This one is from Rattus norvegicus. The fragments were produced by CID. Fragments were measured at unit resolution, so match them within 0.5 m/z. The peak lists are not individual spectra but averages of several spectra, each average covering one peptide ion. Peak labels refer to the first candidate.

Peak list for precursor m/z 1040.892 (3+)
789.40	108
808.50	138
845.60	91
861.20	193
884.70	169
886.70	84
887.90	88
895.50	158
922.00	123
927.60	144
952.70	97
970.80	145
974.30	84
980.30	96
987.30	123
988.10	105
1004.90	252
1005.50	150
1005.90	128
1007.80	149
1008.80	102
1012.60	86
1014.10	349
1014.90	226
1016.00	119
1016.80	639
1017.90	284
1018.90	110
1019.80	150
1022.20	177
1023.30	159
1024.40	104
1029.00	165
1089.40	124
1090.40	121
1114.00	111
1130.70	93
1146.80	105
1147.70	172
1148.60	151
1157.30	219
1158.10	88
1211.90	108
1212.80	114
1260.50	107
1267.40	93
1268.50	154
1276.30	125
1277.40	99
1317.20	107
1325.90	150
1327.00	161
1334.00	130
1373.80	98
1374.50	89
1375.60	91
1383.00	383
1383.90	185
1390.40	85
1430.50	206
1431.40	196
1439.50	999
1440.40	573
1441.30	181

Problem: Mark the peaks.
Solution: 808.50 (y8), 887.90 (y16^2+), 895.50 (y9), 952.70 (y17^2+), 1016.80 (y18^2+), 1089.40 (b9), 1147.70 (y11), 1148.60 (y11 isotope), 1157.30 (b19^2+), 1260.50 (y12), 1276.30 (y22^2+), 1373.80 (y13), 1383.00 (b24^2+), 1390.40 (y24^2+), 1439.50 (b25^2+)

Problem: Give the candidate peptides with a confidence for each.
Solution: VIELDQYLDKEHYTLIDHSPVAAILPK (confidence 99%)

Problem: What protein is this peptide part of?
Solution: Ectonucleotide pyrophosphatase/phosphodiesterase family member 5 (Enpp5, P84039), residues 249 to 275.

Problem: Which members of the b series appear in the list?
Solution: b9, b19, b24 and b25.